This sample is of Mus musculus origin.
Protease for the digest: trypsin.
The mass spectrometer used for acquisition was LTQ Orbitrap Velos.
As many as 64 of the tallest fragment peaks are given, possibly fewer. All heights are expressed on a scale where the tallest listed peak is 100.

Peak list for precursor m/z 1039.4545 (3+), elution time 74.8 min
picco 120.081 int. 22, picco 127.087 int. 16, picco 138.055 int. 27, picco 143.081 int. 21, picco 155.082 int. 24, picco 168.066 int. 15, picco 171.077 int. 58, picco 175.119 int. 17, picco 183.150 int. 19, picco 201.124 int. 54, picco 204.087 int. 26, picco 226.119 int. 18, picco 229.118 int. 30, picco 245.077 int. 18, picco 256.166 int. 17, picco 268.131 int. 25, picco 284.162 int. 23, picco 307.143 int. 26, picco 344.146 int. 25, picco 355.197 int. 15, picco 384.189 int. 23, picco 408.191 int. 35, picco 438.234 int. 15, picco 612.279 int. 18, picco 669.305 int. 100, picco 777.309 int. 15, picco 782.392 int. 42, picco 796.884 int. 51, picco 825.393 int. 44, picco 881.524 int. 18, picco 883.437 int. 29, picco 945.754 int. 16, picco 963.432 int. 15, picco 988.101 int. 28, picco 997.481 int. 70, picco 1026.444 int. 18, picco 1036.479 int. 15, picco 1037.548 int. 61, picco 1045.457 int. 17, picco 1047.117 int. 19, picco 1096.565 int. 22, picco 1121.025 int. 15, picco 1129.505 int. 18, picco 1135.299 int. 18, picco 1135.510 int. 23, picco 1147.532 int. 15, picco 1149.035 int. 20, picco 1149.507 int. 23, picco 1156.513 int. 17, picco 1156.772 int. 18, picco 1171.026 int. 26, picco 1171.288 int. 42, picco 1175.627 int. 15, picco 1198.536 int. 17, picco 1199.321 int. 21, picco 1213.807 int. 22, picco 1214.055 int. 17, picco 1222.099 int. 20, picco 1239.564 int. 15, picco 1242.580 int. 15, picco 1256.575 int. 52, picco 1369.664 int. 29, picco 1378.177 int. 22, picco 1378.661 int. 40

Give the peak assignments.
307.143  y2 +C(cam)K
408.191  y3 +T
612.279  y5 +GF
669.305  y6 +G
782.392  y7 +I
883.437  y8 +T
997.481  y9 +N
1256.575  y11 +C(cam)V
1369.664  y12 +L
1242.580  y21++
963.432  y24+++ +DEC(cam)
229.118  b2 +DL
344.146  b3 +D
1239.564  y11-NH3
1147.532  y19-H2O++
201.124  a2
120.081  imm F

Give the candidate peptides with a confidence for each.
DLDEC(cam)ATKQHNC(cam)QFLC(cam)VNTIGGFTC(cam)K
Estimated probability: 99%